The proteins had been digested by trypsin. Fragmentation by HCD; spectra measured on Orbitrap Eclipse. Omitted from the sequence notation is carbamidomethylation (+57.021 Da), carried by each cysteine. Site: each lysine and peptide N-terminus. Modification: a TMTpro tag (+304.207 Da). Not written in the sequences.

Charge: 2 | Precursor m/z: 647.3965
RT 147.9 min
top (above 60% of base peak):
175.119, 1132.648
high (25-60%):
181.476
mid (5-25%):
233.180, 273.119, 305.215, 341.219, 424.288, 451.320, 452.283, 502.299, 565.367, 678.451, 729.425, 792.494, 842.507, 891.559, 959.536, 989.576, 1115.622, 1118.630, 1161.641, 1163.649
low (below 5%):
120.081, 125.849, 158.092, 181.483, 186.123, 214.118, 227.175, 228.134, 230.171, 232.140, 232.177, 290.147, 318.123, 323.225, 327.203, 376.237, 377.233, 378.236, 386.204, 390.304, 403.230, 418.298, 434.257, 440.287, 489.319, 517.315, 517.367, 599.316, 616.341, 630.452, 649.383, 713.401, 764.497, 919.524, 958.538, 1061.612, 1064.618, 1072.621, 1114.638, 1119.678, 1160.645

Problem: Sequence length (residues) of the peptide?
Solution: The peptide has 8 residues.

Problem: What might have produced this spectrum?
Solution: FLLNVLDR
Estimated confidence: very high, 99%

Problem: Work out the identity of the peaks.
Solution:
| m/z | ion |
|---|---|
| 175.119 | y(1)+ |
| 792.494 | b(4)+ |
| 565.367 | b(2)+ |
| 452.283 | b(1)+ |
| 678.451 | b(3)+ |
| 842.507 | y(7)+ |
| 305.215 | intact tag |
| 891.559 | b(5)+ |
| 424.288 | a(1)+ |
| 729.425 | y(6)+ |
| 341.219 | internal-LLN |
| 273.119 | y(2)-NH3+ |
| 502.299 | y(4)+ |
| 440.287 | internal-LLNV |
| 158.092 | y(1)-NH3+ |
| 599.316 | y(5)-NH3+ |
| 386.204 | y(3)-NH3+ |
| 290.147 | y(2)+ |
| 403.230 | y(3)+ |
| 228.134 | internal-LN |
| 616.341 | y(5)+ |
| 327.203 | internal-LNV |
| 214.118 | internal-NV |
| 186.123 | internal-NV-CO |
| 120.081 | immonium F |
| 764.497 | a(4)+ |
| 1119.678 | b(7)+ |
| 227.175 | internal-LL |

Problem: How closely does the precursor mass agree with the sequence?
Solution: The expected m/z is 647.3961, making the error +0.6 ppm.

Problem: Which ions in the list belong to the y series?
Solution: y1, y2, y3, y4, y5, y6 and y7.

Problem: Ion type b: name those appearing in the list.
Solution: b1, b2, b3, b4, b5 and b7.